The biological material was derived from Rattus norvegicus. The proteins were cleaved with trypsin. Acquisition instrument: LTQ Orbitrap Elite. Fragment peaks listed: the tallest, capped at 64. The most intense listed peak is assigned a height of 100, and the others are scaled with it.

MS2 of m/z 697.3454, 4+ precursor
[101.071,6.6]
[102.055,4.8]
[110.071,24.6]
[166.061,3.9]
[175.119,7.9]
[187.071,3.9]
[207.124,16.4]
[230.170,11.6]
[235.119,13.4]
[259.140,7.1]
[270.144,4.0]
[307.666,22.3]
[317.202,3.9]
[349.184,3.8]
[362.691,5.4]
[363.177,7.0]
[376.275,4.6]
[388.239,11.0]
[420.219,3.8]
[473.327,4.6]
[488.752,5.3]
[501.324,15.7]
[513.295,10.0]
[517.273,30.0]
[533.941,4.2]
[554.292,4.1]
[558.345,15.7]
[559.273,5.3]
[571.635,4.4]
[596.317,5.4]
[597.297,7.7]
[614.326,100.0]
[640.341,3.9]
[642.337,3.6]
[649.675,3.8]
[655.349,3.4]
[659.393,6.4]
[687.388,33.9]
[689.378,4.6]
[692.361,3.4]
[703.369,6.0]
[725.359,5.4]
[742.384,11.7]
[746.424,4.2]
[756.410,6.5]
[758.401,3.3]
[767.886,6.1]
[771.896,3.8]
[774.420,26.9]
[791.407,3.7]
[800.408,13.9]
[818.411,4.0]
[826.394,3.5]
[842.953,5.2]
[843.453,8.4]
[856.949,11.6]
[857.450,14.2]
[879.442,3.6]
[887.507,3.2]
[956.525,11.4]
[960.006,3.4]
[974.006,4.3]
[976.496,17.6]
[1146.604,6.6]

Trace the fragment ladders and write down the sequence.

Precursor (4+) at m/z 697.3454: neutral mass 2785.352 Da.

Stepping through the y ions from the C-terminus, beginning from water plus a proton (19.018):
y1 175.119: +156.101 = R
y3 349.184: +174.065 = a mass that would fit S + S
y4 420.219: +71.035 = A
y5 517.273: +97.054 = P
y6 614.326: +97.053 = P
y7 742.384: +128.058 = Q
y8 879.442: +137.058 = H
y9 976.496: +97.054 = P
y11 1146.604: +170.108 = tentatively A + V, or G + L/I, order unknown
Delta mass, final y ion to intact peptide (MH+): 1639.76 = an unread stretch

The b series is read from the N-terminus and starts from a proton (1.007):
b1 317.202: +316.195 = S with the terminal +229.16
b2 388.239: +71.037 = A
b3 501.324: +113.085 = L/I
b4 558.345: +57.021 = G
b5 687.388: +129.043 = E
b6 774.420: +87.032 = S
b7 887.507: +113.087 = L/I

From b 887.507, y 1146.604 and the neutral mass: 753.26 = an unread stretch

Together the steps give [+229.1629]-SALGESL(753.26 Da)(170.108 Da)PHQPPA(174.065 Da)R, with each open stretch written as its mass. Any L could be I.

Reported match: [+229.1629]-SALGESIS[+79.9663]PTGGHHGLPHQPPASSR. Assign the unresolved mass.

Gap 753.26 -> S[+79.9663]PTGGHH (753.260)
Gap 170.108 -> GL (170.106)
Gap 174.065 -> SS (174.064)
The whole peptide comes to 2785.350 Da, against 2785.352 measured.

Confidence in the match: 98%
Marked peaks:
101.071,Q immonium
102.055,E immonium
110.071,H immonium
175.119,y1
187.071,internal-GE
207.124,internal-PH-CO
230.170,intact tag
235.119,internal-PH
259.140,y5^2
307.666,y6^2
317.202,b1
349.184,y3
362.691,y7-H2O^2
363.177,internal-PHQ
388.239,b2
420.219,y4
473.327,a3
488.752,y9^2
501.324,b3
517.273,y5
558.345,b4
596.317,y6-H2O
597.297,y6-NH3
614.326,y6
642.337,y12^2
659.393,a5
687.388,b5
703.369,b13-H3PO4^2
725.359,y7-NH3
742.384,y7
746.424,a6
756.410,b6-H2O
767.886,y15^2
771.896,b14-H3PO4^2
774.420,b6
800.408,b15-H3PO4^2
818.411,y16^2
856.949,b16-H3PO4^2
857.450,b16-H3PO4^2 isotope
879.442,y8
887.507,b7
956.525,b8-H3PO4
974.006,b18-H3PO4^2
976.496,y9
1146.604,y11